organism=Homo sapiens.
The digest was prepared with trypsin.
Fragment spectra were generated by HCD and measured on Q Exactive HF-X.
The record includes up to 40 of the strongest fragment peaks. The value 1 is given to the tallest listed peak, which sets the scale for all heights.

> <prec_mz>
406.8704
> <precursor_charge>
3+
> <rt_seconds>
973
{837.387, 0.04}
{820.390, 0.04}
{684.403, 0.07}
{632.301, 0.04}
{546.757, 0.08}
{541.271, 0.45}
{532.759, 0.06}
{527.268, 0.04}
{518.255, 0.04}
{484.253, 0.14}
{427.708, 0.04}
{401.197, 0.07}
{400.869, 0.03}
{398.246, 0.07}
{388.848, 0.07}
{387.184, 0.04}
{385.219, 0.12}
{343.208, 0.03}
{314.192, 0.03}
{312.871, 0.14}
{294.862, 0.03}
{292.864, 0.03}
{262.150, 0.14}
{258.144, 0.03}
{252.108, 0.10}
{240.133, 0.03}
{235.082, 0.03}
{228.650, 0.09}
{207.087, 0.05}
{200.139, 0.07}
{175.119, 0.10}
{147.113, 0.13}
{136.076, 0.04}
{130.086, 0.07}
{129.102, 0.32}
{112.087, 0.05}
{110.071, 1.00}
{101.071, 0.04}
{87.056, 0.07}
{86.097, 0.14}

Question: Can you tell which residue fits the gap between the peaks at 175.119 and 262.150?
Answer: Spacing 87.031 -> serine (S), residue mass 87.032.

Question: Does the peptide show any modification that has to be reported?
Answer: Negative.

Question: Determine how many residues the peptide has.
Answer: Length: 10 residues.

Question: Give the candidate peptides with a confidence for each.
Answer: HNLSGRYESR, probability 99%

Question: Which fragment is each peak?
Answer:
86.097 → imm. L/I
87.056 → imm. N
110.071 → imm. H
112.087 → imm. R-NH3
136.076 → imm. Y
175.119 → y1
235.082 → b2-NH3
240.133 → internal LSG-H2O
252.108 → b2
258.144 → internal LSG
262.150 → y2
400.869 → precursor-H2O+++
401.197 → precursor-NH3+++
427.708 → y7++
484.253 → y8++
532.759 → y9-NH3++
541.271 → y9++
837.387 → y7-NH3

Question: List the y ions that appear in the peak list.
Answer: y1, y2, y7, y8 and y9.

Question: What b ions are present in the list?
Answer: b2.

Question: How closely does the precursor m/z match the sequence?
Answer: The theoretical m/z is 406.8707, which gives an error of -0.6 ppm.

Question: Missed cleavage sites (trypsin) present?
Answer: The enzyme failed to cut after R6, giving a count of 1.